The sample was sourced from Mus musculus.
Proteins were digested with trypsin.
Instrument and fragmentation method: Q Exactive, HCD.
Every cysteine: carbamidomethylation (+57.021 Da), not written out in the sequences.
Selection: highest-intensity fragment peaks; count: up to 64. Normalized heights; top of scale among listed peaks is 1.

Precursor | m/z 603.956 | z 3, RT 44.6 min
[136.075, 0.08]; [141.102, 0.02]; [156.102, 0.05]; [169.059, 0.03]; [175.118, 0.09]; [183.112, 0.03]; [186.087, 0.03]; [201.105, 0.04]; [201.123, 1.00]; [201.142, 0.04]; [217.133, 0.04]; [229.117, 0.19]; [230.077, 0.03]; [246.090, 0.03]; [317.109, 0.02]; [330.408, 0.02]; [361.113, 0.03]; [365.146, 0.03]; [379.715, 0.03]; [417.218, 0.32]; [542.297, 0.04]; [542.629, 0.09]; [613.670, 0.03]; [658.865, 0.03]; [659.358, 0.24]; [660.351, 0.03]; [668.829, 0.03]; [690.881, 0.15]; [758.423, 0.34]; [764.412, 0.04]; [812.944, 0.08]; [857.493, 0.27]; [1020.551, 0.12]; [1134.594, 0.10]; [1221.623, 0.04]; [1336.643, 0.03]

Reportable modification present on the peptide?
Yes. Mods: a diglycine remnant of ubiquitin on K11.

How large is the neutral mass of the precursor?
Take the m/z, subtract 1.00728, multiply what remains by 3, and you get 1808.846 Da.

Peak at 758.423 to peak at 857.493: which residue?
The observed gap, 99.070, agrees with the residue mass of valine (V), 99.068.

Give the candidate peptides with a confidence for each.
DIMNDSNYVVK[GG]GNAR (99%)

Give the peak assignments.
y1 +R (175.118); y4 +GNA (417.218); y5 +K[GG] (659.358); y6 +V (758.423); y6++ (379.715); y7 +V (857.493); y8 +Y (1020.551); y9 +N (1134.594); y10 +S (1221.623); y11 +D (1336.643); y11++ (668.829); b2 +DI (229.117); a2 (201.123); internal-NA (186.087); internal-ND (230.077); internal-MN (246.090); internal-NDS (317.109); internal-MND (361.113); internal-SNY (365.146); imm. Y (136.075)

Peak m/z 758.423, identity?
Ion y6 is the peak at m/z 758.423: the last 6 residues (VKGNAR), charge 1+.